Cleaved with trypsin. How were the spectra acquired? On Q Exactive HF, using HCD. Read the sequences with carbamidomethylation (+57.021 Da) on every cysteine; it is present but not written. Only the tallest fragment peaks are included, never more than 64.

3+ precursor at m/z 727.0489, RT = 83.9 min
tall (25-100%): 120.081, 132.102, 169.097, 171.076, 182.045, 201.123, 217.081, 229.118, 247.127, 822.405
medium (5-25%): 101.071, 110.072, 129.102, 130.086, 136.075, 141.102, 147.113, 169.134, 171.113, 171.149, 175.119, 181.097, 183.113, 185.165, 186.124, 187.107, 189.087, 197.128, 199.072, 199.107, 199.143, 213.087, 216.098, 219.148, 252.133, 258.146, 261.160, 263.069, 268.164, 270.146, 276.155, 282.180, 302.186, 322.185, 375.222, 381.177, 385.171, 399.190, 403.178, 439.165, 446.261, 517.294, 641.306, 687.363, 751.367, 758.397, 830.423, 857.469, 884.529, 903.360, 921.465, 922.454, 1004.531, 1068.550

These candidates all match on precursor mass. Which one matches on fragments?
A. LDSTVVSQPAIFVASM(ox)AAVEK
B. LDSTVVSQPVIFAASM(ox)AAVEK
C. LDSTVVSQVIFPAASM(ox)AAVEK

Option A, LDSTVVSQPAIFVASM(ox)AAVEK. In terms of matched b and y ions, the counts are 11 for A, 9 for B and 9 for C.

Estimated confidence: near certain, 99%
Fragment matches:
101.071: imm Q
120.081: imm F
129.102: y1-H2O
130.086: y1-NH3
147.113: y1
201.123: a2
229.118: b2
258.146: y2-H2O
276.155: y2
282.180: int. PAI
375.222: y3
399.190: b4-H2O
446.261: y4
517.294: y5
687.363: y7-CH4SO
751.367: y7
822.405: y8
830.423: b8
857.469: y9-CH4SO
921.465: y9
1068.550: y10